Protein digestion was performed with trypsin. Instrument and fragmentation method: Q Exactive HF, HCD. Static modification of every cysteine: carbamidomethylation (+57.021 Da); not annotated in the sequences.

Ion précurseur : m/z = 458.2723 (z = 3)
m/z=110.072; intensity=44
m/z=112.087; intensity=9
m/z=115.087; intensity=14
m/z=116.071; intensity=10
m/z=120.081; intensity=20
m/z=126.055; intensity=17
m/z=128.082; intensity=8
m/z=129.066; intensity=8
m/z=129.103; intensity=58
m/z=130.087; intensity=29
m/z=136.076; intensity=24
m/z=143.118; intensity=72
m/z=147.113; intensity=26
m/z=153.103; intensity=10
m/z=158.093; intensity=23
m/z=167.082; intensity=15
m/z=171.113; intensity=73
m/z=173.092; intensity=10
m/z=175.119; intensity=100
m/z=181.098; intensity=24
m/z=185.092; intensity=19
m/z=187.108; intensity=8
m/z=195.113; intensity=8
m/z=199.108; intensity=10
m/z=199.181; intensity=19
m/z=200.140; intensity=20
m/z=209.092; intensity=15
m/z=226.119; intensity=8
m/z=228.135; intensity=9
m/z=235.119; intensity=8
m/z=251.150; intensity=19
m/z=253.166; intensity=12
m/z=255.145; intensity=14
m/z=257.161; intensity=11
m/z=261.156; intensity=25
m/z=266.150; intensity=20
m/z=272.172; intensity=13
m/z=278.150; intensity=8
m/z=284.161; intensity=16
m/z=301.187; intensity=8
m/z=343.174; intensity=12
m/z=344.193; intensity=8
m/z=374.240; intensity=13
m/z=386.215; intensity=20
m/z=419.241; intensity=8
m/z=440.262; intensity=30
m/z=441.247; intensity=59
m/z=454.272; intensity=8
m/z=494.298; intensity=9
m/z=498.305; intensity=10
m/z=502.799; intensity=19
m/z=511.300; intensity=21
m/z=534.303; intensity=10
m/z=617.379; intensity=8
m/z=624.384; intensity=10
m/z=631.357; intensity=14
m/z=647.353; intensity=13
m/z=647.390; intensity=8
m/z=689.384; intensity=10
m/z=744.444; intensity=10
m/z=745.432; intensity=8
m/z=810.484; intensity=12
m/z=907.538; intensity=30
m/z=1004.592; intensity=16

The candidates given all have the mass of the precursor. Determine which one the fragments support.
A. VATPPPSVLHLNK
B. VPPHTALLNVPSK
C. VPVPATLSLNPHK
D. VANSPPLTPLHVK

A.

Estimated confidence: confident, 99%
Annotated peaks: b2 at 171.113, a2 at 143.118, y1-H2O at 129.103, immonium H at 110.072, y8 at 907.538, y1-NH3 at 130.087, y1 at 147.113, y2 at 261.156, y4 at 511.300, int. PSV-H2O at 266.150, y9^2 at 502.799, y9 at 1004.592, int. PSV at 284.161, int. PPSVLH at 631.357, y3 at 374.240, y7 at 810.484, int. PSVLH at 534.303, y5 at 624.384, b2-H2O at 153.103, int. PPSVL at 494.298, int. PSVLHL at 647.390, y8^2 at 454.272